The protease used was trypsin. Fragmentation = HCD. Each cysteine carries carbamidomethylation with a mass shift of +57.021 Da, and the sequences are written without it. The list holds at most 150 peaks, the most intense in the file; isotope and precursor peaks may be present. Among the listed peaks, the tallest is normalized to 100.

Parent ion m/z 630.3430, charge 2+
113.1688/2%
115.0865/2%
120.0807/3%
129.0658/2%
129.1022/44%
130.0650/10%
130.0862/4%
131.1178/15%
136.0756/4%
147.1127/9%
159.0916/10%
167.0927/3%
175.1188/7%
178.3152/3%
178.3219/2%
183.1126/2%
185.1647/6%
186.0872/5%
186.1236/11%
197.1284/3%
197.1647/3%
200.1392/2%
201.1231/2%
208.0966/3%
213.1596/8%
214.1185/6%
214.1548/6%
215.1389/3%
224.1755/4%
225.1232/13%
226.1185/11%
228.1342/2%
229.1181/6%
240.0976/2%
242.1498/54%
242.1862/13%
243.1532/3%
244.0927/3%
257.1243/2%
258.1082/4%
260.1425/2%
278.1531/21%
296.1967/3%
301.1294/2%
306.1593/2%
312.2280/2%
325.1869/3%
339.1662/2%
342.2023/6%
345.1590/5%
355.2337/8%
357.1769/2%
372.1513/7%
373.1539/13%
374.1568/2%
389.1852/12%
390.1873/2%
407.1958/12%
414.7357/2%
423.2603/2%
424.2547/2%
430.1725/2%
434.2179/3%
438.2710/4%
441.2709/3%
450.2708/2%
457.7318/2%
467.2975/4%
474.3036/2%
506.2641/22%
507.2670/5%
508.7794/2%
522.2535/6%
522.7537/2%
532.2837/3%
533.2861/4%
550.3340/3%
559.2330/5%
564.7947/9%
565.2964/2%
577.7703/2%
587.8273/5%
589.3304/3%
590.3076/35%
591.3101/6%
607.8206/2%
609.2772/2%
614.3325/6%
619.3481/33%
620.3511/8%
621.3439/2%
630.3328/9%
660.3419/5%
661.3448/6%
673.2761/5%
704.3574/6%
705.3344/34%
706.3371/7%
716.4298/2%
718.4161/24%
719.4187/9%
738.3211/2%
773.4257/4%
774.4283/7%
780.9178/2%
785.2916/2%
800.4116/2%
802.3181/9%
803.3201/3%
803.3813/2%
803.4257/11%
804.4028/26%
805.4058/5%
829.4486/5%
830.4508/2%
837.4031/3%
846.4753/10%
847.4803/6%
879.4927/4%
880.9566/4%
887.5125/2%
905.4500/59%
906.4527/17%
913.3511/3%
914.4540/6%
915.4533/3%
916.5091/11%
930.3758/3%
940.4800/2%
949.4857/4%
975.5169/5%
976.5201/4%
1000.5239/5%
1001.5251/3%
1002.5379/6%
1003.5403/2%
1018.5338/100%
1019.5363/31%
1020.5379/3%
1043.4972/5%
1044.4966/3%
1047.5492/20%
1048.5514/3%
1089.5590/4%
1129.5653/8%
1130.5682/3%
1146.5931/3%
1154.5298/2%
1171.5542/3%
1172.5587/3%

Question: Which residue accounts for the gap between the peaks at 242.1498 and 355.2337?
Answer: The interval measures 113.0839 and matches leucine or isoleucine (L/I), residue mass 113.0841.

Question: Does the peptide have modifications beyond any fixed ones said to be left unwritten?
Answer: None to report.

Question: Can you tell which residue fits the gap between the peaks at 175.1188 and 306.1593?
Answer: The spacing comes out at 131.0405. That corresponds to methionine (M), residue mass 131.0405.

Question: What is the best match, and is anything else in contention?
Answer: IQLTVDGVQMR, confident

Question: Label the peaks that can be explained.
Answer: 175.1188 = y1, 183.1126 = internal TV-H2O, 197.1284 = internal LT-H2O, 200.1392 = internal VQ-CO, 201.1231 = internal TV, 214.1548 = a2, 215.1389 = internal LT, 225.1232 = b2-NH3, 228.1342 = internal VQ, 242.1498 = b2, 243.1532 = b2 M+1, 306.1593 = y2, 355.2337 = b3, 434.2179 = y3, 438.2710 = b4-H2O, 533.2861 = y4, 564.7947 = y10-H2O++, 565.2964 = y10-H2O++ M+1, 590.3076 = y5, 591.3101 = y5 M+1, 705.3344 = y6, 706.3371 = y6 M+1, 804.4028 = y7, 805.4058 = y7 M+1, 905.4500 = y8, 906.4527 = y8 M+1, 1000.5239 = y9-H2O, 1001.5251 = y9-H2O M+1, 1018.5338 = y9, 1019.5363 = y9 M+1, 1020.5379 = y9 M+2, 1129.5653 = y10-NH3, 1130.5682 = y10-NH3 M+1, 1146.5931 = y10
Likely interfering peptide: NVMLVDDSIVR (2+), giving 214.1185 = b2, 345.1590 = b3, 474.3036 = y4, 589.3304 = y5, 704.3574 = y6, 803.4257 = y7, 916.5091 = y8, 1047.5492 = y9